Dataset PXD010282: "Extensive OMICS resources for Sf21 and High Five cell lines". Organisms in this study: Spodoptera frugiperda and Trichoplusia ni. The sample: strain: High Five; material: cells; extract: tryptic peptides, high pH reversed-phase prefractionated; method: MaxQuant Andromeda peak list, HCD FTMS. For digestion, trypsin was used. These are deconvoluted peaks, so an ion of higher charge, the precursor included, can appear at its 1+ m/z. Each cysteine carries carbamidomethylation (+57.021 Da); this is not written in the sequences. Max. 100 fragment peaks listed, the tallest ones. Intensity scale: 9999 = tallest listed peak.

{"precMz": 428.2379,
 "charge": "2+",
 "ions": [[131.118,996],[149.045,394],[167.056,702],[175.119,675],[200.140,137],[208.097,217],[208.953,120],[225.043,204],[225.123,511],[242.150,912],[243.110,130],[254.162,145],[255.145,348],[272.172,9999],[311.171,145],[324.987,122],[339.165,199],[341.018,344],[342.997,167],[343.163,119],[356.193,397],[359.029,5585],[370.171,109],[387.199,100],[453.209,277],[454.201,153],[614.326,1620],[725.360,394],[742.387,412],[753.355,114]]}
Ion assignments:
ion	m/z
y_1 +R	175.119
y_2 +P	272.172
y_3 +D	387.199
y_5 +NI	614.326
y_6 +Q	742.387
b_2 +LQ	242.150
b_3 +N	356.193
y_2-H2O	254.162
y_2-NH3	255.145
y_3-NH3	370.171
y_6-NH3	725.360
b_2-NH3	225.123
b_3-NH3	339.165
QN internal	243.110
NID internal	343.163
Top hit: LQNIDPR
Posterior probability: 99%
Mods: none
Explained intensity: 62%
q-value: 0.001
Order not fixed by the main ion series: none